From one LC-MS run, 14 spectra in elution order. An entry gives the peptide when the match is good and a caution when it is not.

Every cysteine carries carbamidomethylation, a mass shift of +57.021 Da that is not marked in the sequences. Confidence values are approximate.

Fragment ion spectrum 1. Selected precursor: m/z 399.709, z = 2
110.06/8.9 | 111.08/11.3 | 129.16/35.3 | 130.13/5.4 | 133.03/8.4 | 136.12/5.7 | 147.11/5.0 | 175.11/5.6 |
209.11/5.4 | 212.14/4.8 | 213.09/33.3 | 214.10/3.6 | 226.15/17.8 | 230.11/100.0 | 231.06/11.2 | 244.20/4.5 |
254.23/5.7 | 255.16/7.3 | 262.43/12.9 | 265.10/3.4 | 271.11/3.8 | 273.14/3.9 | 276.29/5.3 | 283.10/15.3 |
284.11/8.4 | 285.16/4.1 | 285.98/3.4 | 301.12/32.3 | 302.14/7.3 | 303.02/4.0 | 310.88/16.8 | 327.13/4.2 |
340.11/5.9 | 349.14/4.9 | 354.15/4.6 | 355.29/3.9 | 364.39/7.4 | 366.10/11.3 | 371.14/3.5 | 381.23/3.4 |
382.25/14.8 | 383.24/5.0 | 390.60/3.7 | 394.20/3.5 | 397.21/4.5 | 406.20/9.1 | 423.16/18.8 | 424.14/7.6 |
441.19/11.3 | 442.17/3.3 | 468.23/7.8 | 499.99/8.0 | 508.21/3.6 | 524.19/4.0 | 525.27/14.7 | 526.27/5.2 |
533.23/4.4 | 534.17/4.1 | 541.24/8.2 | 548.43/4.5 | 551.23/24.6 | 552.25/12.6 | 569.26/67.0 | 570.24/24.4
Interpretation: unknown
Measured neutral mass: 797.403 Da

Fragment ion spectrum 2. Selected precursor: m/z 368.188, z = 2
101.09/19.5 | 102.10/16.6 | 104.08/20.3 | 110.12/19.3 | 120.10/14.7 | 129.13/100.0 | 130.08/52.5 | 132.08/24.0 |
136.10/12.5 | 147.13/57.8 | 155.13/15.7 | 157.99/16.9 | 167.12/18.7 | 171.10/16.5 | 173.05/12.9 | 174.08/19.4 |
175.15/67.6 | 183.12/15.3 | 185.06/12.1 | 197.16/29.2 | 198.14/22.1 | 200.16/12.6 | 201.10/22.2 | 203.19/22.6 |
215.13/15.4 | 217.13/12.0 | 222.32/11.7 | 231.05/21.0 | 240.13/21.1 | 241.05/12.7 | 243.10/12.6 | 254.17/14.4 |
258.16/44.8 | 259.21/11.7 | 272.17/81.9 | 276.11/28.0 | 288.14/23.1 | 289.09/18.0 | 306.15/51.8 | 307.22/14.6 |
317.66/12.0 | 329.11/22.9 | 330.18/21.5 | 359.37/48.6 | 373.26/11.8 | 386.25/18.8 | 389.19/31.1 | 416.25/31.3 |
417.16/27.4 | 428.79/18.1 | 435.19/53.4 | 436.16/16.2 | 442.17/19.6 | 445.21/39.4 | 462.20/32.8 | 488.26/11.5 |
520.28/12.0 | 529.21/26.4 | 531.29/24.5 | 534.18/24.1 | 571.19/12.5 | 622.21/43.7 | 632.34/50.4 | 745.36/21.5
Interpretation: no reliable match
Measured neutral mass: 734.361 Da

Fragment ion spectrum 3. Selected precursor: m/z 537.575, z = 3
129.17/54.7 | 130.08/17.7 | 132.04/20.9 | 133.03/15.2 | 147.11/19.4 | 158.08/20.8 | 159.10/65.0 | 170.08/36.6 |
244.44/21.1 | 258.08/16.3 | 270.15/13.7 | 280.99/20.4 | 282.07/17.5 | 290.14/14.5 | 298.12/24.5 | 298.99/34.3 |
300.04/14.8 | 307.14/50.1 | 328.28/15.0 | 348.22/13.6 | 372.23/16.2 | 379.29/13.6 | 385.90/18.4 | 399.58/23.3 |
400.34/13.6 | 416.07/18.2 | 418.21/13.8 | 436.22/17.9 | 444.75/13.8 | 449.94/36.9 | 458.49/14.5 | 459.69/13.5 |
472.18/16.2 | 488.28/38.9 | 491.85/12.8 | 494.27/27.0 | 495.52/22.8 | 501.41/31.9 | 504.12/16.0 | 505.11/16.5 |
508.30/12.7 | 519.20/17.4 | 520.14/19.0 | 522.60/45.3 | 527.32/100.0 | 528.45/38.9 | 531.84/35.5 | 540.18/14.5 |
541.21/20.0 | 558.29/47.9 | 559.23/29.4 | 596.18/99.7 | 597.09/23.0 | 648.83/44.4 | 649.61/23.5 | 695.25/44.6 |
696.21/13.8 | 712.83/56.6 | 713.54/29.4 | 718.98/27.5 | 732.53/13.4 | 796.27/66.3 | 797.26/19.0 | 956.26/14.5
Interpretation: WKKDPCTVCECK (secure)
Modified residues: only the fixed ones | Intensity explained: 51% | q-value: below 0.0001 | Measured neutral mass: 1609.703 Da | Order not fixed by the main ion series: K3-D4
Explained peaks:
* 147.11 = y1 +K
* 307.14 = y2 +C
* 436.22 = y3 +E
* 596.18 = y4 +C
* 695.25 = y5 +V
* 348.22 = y5 2+
* 796.27 = y6 +T
* 956.26 = y7 +C
* 527.32 = y8 2+ +P
* 648.83 = y10 2+ +KD
* 712.83 = y11 2+ +K
* 158.08 = b2 2+ +WK
* 558.29 = b4 +KD
* 328.28 = b5 2+ +P
* 508.30 = b8 2+ +CTV
* 129.17 = y1-H2O
* 290.14 = y2-NH3
* 298.12 = b2-NH3
* 541.21 = b4-NH3
* 531.84 = precursor-H2O 3+
* 159.10 = imm(W)
* 597.09 = y4 isotope
* 696.21 = y5 isotope
* 797.26 = y6 isotope

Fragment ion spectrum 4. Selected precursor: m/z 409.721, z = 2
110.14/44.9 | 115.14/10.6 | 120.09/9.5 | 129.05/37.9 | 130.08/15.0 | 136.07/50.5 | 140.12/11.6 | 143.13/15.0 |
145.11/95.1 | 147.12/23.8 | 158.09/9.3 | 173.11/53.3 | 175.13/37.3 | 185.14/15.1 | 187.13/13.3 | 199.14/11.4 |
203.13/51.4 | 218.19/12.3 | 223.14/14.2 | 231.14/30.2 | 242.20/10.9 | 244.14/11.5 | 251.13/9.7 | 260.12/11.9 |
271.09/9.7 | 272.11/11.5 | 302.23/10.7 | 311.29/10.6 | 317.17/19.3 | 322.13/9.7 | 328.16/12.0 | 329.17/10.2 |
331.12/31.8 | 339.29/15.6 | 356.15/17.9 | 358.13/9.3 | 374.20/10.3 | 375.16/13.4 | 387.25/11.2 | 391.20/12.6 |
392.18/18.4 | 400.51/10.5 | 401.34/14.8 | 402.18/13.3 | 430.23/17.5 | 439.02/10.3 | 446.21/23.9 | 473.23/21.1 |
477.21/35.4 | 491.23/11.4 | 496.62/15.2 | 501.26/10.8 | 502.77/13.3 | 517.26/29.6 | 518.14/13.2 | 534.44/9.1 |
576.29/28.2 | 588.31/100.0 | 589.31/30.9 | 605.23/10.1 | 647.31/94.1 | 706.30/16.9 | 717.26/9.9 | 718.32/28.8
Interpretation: TEAAASLR (probable)
Modified residues: none | Intensity explained: 26% | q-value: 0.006 | Measured neutral mass: 817.427 Da | Order not fixed by the main ion series: S6-L7
Explained peaks:
* 175.13 = y1 +R
* 375.16 = y3 +SL
* 446.21 = y4 +A
* 517.26 = y5 +A
* 588.31 = y6 +A
* 717.26 = y7 +E
* 231.14 = b2 +TE
* 302.23 = b3 +A
* 158.09 = y1-NH3
* 203.13 = a2
* 518.14 = y5 isotope
* 589.31 = y6 isotope

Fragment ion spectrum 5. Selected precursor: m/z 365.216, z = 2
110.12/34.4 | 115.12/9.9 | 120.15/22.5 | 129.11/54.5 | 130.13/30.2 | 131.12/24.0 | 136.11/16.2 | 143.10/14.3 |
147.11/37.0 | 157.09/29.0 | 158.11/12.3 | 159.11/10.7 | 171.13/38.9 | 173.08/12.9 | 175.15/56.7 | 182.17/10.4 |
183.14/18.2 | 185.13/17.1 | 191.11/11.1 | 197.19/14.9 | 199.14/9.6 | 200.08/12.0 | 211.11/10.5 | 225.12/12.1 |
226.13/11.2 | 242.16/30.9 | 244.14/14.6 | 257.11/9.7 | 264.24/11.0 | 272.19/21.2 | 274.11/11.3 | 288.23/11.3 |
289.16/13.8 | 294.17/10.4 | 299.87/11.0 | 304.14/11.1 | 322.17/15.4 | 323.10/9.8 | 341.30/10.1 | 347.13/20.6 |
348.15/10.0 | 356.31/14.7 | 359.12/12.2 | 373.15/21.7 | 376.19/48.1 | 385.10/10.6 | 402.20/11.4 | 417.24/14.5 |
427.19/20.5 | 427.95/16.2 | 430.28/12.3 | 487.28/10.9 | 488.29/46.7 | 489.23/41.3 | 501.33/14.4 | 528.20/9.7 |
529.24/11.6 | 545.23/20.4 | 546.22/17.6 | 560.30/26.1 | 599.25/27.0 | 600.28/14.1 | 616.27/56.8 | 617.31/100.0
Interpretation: EVAAAIR (probable) or IAQQAAK (outside chance)
Modified residues: none | Intensity explained: 14% | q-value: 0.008 | Measured neutral mass: 728.417 Da | Order not fixed by the main ion series: E1-V2
Explained peaks for the leading candidate:
* 175.15 = y1 +R
* 288.23 = y2 +I
* 359.12 = y3 +A
* 430.28 = y4 +A
* 501.33 = y5 +A
* 157.09 = y1-H2O
* 211.11 = b2-H2O
* 272.19 = a3
* 356.31 = precursor-H2O 2+

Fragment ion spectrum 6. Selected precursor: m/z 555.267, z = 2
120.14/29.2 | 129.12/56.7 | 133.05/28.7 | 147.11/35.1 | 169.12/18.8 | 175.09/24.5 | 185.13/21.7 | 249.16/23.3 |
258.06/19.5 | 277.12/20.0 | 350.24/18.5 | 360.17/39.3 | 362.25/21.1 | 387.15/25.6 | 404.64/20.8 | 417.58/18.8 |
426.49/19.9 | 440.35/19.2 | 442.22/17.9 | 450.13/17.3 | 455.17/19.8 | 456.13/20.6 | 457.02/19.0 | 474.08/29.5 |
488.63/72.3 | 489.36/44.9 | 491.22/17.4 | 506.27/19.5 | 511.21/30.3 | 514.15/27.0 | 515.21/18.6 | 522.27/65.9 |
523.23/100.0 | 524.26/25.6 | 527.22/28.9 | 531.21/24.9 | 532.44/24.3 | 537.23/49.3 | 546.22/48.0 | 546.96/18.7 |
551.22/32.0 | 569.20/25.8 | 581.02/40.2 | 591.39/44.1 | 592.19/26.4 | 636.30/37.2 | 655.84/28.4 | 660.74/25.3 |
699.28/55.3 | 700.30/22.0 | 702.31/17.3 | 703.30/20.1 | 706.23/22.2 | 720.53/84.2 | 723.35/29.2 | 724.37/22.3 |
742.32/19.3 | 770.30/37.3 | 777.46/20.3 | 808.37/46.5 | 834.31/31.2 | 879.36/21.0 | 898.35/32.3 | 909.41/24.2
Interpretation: WAESVENFK (uncertain)
Measured neutral mass: 1108.519 Da
Explained peaks:
* 147.11 = y1 +K
* 537.23 = y4 +ENF
* 636.30 = y5 +V
* 723.35 = y6 +S
* 362.25 = y6 2+
* 258.06 = b2 +WA
* 387.15 = b3 +E
* 474.08 = b4 +S
* 702.31 = b6 +VE
* 129.12 = y1-H2O
* 277.12 = y2-NH3
* 456.13 = b4-H2O
* 546.22 = precursor-H2O 2+
* 120.14 = imm(F)

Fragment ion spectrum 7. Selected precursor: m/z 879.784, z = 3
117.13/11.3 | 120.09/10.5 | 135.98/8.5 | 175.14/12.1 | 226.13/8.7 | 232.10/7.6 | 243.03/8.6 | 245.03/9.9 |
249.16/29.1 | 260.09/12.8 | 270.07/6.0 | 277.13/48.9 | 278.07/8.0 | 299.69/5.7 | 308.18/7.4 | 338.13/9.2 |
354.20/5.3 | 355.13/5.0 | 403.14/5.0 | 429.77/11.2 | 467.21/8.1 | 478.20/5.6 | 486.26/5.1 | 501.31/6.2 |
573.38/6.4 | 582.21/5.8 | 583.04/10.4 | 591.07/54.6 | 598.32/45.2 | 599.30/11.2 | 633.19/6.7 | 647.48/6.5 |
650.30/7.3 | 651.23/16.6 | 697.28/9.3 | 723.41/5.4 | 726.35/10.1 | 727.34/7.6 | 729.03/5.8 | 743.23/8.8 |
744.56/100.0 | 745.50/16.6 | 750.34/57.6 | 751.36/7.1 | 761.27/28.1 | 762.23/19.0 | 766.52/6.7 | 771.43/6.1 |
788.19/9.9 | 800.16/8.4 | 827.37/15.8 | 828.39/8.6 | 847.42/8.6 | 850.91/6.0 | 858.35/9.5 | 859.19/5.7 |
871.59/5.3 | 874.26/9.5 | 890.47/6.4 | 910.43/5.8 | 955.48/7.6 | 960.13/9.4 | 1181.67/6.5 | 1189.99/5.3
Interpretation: FELPM[Oxidation]GTTEQPPLPQQTQPPTKR (probable)
Modified residues: oxidation on M5 | Intensity explained: 52% | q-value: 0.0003 | Measured neutral mass: 2636.330 Da | Order not fixed by the main ion series: F1-E2, P4-Q10, P14-Q15, P20-K22
Explained peaks:
* 175.14 = y1 +R
* 501.31 = y4 +PTK
* 598.32 = y5 +P
* 299.69 = y5 2+
* 726.35 = y6 +Q
* 827.37 = y7 +T
* 955.48 = y8 +Q
* 478.20 = y8 2+
* 591.07 = y10 2+ +PQ
* 647.48 = y11 2+ +L
* 744.56 = y13 2+ +PP
* 750.34 = y20 3+
* 277.13 = b2 +FE
* 249.16 = a2
* 120.09 = imm(F)
* 599.30 = y5 isotope
* 828.39 = y7 isotope

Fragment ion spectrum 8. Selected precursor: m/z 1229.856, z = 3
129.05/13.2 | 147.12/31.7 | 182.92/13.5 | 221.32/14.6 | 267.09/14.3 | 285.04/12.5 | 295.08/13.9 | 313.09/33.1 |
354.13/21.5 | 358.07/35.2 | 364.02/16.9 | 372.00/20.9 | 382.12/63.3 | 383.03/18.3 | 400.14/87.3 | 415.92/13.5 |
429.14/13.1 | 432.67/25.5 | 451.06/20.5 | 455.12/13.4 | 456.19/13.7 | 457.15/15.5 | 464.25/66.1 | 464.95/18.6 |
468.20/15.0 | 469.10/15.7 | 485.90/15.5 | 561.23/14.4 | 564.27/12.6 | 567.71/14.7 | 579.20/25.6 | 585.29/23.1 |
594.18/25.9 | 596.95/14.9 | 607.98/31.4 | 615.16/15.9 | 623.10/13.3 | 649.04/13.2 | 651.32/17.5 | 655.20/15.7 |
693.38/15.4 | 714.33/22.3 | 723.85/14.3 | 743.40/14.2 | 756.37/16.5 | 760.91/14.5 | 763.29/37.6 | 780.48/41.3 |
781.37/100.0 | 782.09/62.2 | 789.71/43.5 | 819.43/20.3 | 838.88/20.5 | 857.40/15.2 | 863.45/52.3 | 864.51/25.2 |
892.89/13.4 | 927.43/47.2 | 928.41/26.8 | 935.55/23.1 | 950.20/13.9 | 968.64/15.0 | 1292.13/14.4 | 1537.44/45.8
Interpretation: [Gln->pyro-Glu]-QGSGSSQPMEVQEGYGFGSDDPYSSAEPHVSGM[Oxidation]KR (probable)
Modified residues: cyclisation to pyroglutamate on the N-terminus and oxidation on M33 | Intensity explained: 45% | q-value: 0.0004 | Measured neutral mass: 3686.546 Da | Order not fixed by the main ion series: Q1-G4, S6-Q7, P8-Y15, G16-F17, G18-D20, P22-Y23, A26-E27, S31-R35
Explained peaks:
* 594.18 = y5
* 693.38 = y6 +V
* 415.92 = y7 2+ +H
* 927.43 = y8 +P
* 464.25 = y8 2+
* 564.27 = y10 2+ +AE
* 607.98 = y11 2+ +S
* 651.32 = y12 2+ +S
* 781.37 = y14 2+ +PY
* 838.88 = y15 2+ +D
* 968.64 = y18 2+ +GSD
* 714.33 = y20 3+ +GF
* 1537.44 = y28 2+
* 313.09 = b4
* 400.14 = b5 +S
* 615.16 = b7 +SQ
* 295.08 = b4-H2O
* 382.12 = b5-H2O
* 469.10 = b6-H2O
* 285.04 = a4 or y2-H2O
* 383.03 = b5-H2O isotope
* 928.41 = y8 isotope

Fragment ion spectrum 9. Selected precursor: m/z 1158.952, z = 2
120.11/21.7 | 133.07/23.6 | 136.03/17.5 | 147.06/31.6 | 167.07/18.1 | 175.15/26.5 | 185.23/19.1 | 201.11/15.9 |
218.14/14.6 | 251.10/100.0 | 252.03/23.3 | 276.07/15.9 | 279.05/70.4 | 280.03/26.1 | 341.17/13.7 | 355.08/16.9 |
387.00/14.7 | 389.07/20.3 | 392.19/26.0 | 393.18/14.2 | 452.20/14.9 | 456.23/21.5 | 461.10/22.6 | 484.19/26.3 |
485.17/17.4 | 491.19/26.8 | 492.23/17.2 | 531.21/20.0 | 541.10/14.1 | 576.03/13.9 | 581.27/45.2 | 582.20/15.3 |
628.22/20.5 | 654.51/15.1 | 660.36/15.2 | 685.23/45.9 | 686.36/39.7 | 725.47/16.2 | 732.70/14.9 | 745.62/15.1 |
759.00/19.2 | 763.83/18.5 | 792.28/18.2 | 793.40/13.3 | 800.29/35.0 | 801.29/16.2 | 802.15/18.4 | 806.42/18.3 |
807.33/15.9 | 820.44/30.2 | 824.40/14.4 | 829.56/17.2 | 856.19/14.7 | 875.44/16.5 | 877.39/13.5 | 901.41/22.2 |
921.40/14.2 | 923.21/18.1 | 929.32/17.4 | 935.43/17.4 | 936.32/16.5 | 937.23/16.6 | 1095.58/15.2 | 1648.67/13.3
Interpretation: none found
Measured neutral mass: 2315.889 Da

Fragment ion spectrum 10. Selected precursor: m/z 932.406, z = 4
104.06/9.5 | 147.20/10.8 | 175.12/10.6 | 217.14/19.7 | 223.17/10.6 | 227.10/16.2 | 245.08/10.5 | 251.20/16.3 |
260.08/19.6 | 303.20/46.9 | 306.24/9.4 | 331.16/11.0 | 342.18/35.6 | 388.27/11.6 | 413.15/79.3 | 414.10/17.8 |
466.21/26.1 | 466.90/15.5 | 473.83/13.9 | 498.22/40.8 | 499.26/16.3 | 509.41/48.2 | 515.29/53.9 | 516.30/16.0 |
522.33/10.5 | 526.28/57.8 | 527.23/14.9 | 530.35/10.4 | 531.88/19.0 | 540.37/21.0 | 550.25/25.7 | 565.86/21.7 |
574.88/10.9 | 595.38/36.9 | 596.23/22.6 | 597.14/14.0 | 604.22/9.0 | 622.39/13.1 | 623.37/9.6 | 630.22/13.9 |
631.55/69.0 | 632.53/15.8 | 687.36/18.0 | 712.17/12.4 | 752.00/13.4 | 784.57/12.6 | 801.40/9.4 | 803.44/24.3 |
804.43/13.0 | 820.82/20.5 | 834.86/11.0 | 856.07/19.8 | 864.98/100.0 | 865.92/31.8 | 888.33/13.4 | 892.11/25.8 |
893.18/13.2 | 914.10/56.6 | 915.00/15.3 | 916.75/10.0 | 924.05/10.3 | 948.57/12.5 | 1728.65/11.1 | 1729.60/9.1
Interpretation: not identified
Measured neutral mass: 3725.595 Da

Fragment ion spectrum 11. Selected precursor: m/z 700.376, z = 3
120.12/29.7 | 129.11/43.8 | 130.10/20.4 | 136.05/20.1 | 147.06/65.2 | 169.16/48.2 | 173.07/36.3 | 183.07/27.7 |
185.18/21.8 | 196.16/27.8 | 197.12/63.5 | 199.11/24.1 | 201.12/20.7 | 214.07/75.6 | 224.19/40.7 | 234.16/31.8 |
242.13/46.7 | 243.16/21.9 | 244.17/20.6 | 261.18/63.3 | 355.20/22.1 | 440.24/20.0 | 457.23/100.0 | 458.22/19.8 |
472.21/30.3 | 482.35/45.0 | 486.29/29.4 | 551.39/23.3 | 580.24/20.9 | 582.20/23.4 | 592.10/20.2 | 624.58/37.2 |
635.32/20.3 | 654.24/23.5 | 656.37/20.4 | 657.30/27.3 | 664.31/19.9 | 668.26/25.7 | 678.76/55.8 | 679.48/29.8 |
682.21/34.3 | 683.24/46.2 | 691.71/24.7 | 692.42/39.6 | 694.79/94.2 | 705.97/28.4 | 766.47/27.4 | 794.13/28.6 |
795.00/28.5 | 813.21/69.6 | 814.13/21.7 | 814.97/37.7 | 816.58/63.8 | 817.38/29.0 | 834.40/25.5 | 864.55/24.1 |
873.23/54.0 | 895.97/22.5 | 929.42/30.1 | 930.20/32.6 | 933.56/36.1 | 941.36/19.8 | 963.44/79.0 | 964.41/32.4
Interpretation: unknown
Measured neutral mass: 2098.106 Da

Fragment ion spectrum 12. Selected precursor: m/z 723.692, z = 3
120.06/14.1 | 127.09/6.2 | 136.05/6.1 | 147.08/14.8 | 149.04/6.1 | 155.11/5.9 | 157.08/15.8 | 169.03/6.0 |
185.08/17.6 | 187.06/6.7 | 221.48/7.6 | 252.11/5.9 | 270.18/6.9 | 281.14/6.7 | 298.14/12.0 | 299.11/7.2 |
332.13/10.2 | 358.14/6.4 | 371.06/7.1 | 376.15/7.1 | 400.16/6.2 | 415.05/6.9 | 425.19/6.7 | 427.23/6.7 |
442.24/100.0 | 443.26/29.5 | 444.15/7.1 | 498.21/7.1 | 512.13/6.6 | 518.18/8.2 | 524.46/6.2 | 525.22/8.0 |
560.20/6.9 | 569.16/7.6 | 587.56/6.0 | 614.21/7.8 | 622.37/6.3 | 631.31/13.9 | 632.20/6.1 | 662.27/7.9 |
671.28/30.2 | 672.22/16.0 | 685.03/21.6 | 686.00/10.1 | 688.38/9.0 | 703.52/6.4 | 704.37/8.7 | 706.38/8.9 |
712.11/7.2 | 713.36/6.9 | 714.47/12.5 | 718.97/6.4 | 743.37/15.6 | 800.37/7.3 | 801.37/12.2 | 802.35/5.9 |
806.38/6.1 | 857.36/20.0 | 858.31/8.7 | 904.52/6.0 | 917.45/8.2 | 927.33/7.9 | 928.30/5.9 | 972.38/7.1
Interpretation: ALFLDALGPPAMDGEGGDPGIR (secure)
Modified residues: none | Intensity explained: 57% | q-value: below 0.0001 | Measured neutral mass: 2168.054 Da | Order not fixed by the main ion series: A1-L2, L4-D5, P9-M12, G17-D18, P19-R22
Explained peaks:
* 442.24 = y4
* 614.21 = y6 +GD
* 671.28 = y7 +G
* 800.37 = y8 +E
* 857.36 = y9 +G
* 972.38 = y10 +D
* 685.03 = y14 2+
* 713.36 = y15 2+ +G
* 185.08 = b2 +AL
* 332.13 = b3 +F
* 560.20 = b5 +LD
* 631.31 = b6 +A
* 801.37 = b8 +LG
* 270.18 = y2-H2O
* 425.19 = y4-NH3
* 704.37 = y15-H2O 2+
* 427.23 = b4-H2O
* 157.08 = a2 or y1-H2O
* 525.22 = b11-H2O 2+ or b11-NH3 2+
* 120.06 = imm(F)
* 443.26 = y4 isotope
* 632.20 = b6 isotope
* 672.22 = y7 isotope
* 802.35 = b8 isotope
* 858.31 = y9 isotope

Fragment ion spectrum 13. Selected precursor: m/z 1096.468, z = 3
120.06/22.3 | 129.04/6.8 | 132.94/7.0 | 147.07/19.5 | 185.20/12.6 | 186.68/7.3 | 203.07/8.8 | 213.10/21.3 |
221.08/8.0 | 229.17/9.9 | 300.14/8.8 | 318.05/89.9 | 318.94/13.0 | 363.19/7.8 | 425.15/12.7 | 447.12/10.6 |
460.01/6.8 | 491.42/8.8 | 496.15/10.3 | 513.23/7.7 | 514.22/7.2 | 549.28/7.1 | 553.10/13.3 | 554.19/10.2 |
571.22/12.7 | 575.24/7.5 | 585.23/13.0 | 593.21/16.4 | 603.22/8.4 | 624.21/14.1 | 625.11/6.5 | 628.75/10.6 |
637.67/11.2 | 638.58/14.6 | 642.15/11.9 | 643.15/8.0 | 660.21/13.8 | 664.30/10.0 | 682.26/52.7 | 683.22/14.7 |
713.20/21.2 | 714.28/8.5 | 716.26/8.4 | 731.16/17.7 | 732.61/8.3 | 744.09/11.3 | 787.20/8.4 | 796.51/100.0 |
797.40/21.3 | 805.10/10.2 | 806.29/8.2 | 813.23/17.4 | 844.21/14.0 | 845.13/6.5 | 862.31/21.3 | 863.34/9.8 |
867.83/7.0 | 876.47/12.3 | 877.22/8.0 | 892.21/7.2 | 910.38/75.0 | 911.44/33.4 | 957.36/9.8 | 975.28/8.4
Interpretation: EQDDTAAMLADFIDCPPDDEKPPPATEPDS (probable)
Modified residues: only the fixed ones | Intensity explained: 52% | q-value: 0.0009 | Measured neutral mass: 3286.382 Da | Order not fixed by the main ion series: E1-A6, A10-D14, P16-K21, P24-T26, D29-S30
Explained peaks:
* 221.08 = y2 +DS
* 318.05 = y3 +P
* 447.12 = y4 +E
* 716.26 = y7 +PAT
* 813.23 = y8 +P
* 910.38 = y9 +P
* 796.51 = y15 2+
* 876.47 = y16 2+ +C
* 660.21 = b6
* 731.16 = b7 +A
* 862.31 = b8 +M
* 975.28 = b9 +L
* 571.22 = b5-H2O
* 642.15 = b6-H2O
* 713.20 = b7-H2O
* 844.21 = b8-H2O
* 957.36 = b9-H2O
* 120.06 = imm(F)
* 714.28 = b7-H2O isotope
* 845.13 = b8-H2O isotope
* 863.34 = b8 isotope
* 911.44 = y9 isotope

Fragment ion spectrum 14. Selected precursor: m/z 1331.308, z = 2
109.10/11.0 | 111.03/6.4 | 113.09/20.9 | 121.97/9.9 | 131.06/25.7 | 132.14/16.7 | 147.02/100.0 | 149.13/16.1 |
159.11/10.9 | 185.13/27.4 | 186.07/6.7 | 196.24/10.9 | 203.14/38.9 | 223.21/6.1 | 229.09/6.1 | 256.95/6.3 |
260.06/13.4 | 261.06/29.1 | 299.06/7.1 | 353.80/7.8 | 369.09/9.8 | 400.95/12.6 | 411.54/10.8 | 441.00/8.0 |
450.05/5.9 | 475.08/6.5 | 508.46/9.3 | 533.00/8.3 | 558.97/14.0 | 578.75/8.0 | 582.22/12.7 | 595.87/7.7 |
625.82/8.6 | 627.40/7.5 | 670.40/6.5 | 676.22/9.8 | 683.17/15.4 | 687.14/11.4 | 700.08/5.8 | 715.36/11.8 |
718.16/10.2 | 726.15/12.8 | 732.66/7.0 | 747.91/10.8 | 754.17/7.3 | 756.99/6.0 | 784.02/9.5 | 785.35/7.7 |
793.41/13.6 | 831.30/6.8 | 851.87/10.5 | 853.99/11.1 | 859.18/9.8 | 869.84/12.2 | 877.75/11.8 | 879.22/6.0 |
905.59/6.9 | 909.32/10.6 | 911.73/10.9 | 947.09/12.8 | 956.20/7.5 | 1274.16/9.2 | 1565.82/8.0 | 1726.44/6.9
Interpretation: unknown
Measured neutral mass: 2660.601 Da

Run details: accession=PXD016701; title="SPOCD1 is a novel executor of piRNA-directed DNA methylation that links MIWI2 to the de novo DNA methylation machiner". The material is from Mus musculus. The study asks how the piRNA-guided protein MIWI2 directs de novo DNA methylation of young transposable elements in male foetal germ cells. Anti-HA affinity purifications from foetal testes of mice carrying HA-tagged SPOCD1 were compared with the same purification from wild-type testes to find SPOCD1-associated proteins, with lysates treated with benzonase. Experimental condition: material: foetal testis; time: embryonic day 16.5; genotype: Spocd1 HA-tagged (Spocd1HA/+); treatment: benzonase; extract: anti-HA immunoprecipitation. For digestion, trypsin was used. The spectra come from Orbitrap Fusion Lumos, and fragmentation was by HCD. MS2 resolution: low (0.5 m/z tolerance).